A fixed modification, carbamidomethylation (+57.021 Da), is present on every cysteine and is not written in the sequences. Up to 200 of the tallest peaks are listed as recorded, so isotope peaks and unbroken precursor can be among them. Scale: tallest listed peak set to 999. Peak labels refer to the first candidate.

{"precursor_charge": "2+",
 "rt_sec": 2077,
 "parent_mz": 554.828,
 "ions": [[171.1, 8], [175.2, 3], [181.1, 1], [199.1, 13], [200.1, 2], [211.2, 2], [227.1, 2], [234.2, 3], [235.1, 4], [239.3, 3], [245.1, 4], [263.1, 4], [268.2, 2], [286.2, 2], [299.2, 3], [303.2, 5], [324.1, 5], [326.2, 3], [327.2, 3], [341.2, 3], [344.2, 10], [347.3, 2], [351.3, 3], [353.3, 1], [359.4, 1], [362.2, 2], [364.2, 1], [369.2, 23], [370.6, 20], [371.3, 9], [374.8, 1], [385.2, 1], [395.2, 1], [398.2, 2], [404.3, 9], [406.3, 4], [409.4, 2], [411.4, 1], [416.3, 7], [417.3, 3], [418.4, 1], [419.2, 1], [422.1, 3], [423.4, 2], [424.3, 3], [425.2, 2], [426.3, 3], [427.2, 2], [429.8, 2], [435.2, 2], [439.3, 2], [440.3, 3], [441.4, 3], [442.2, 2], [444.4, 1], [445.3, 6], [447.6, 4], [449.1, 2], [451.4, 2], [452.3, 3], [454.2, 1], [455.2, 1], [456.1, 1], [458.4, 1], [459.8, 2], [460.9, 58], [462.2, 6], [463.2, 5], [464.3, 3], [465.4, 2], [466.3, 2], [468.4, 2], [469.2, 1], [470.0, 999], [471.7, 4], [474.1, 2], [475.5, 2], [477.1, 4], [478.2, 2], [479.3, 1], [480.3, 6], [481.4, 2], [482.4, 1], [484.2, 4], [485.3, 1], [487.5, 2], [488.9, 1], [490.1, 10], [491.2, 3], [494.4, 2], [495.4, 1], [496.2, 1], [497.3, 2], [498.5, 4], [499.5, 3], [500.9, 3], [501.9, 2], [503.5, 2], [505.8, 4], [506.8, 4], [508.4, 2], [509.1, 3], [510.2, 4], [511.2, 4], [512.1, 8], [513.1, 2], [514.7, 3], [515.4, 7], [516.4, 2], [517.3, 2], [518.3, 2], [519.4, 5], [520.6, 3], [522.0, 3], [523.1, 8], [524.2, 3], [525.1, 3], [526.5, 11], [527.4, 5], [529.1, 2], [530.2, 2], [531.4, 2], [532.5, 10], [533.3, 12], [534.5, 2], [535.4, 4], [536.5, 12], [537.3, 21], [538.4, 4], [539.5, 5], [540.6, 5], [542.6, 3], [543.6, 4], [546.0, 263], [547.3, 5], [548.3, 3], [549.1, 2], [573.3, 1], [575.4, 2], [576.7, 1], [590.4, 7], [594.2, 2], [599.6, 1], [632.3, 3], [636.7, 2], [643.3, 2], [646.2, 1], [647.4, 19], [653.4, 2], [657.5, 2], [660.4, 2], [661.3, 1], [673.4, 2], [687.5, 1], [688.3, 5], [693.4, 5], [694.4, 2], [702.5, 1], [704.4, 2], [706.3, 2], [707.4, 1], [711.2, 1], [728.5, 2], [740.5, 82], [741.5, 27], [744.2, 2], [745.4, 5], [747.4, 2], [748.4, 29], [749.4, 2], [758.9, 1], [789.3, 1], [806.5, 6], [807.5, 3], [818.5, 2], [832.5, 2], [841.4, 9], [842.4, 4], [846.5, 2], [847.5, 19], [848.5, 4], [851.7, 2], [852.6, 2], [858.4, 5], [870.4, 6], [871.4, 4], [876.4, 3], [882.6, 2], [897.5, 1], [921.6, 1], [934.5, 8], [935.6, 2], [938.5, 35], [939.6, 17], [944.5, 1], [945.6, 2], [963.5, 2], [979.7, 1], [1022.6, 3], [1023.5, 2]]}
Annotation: 740.5 (y6), 370.6 (y6^2), 938.5 (y8), 470.0 (y8^2), 369.2 (b4), 460.9 (y8-H2O^2), 546.0 (prec-H2O^2), 741.5 (y6 iso1), 939.6 (y8 iso1)
Possible peptides:
1. GLPTPQVLQR (0.90)
Molecular formula: C49H85N15O14 | Theoretical neutral mass: 1107.6400 Da | Matched intensity: 69% | Bond coverage: 2 of 9 | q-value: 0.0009

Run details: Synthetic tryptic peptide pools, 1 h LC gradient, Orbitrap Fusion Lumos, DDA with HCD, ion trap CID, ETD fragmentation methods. Experimental condition: run type: standard; material: synthetic tryptic peptide pool. MS/MS fragmentation: CID. Fragments were measured at unit resolution, so match them within 0.5 m/z. These are synthetic peptides, not a digest.